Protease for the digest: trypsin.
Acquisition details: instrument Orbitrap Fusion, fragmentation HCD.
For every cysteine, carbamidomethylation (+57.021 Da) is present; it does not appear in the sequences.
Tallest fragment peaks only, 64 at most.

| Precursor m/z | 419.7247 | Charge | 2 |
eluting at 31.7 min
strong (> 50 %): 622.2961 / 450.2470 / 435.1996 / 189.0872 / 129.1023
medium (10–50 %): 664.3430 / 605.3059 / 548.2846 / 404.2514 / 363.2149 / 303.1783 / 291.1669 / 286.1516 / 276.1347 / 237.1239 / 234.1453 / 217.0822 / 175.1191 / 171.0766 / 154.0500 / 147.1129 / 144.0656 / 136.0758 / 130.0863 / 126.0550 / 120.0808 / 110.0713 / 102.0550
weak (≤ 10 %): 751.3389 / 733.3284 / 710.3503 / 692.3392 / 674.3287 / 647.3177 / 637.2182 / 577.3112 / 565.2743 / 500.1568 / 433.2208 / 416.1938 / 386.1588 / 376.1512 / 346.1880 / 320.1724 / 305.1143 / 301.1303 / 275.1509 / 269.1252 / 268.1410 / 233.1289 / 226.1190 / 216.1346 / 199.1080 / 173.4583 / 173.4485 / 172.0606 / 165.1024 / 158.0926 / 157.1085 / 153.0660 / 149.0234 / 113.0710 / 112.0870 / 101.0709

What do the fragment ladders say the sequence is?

The neutral mass of the precursor (m/z 419.7247, 2+) is 837.435 Da.

From the C-terminus, the y series, with water plus one proton (19.018) as its origin:
y1 147.1129: +128.0951 = K
y2 234.1453: +87.0324 = S
y3 291.1669: +57.0216 = G
y4 404.2514: +113.0845 = L/I
Remaining mass between the last y ion and MH+: 434.19 = a gap, left open

b fragments, read from the N-terminus, starting with one proton (1.007):
b2 320.1724: +319.1651 = a gap that may be R + Y (this step gives no order)
b3 435.1996: +115.0272 = D
b4 548.2846: +113.0850 = L/I
b5 605.3059: +57.0213 = G
b6 692.3392: +87.0333 = S
Step from the last b ion to MH+ less water: 128.09 = K

Putting the steps together: [gap 319.1651]DLGSK. This is not a full sequence. L = Leu or Ile.

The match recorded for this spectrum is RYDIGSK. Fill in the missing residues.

319.1651 = RY (calculated 319.164)
Total: 837.434 Da calculated, 837.435 Da from the precursor.

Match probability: 0.99
Peaks accounted for: immonium R-NH3 112.0870; y1-H2O 129.1023; y1-NH3 130.0863; immonium Y 136.0758; y1 147.1129; y2-H2O 216.1346; y2 234.1453; y3 291.1669; b2 320.1724; y4 404.2514; b3 435.1996; b4 548.2846; a5 577.3112; b5 605.3059; a6 664.3430; b6-H2O 674.3287; b6 692.3392
Likely also present: SEGDFQR (2+, m/z 419.69): y1 175.1191; b2 217.0822; y2 303.1783; y3 450.2470; y4 565.2743; y5 622.2961; y6 751.3389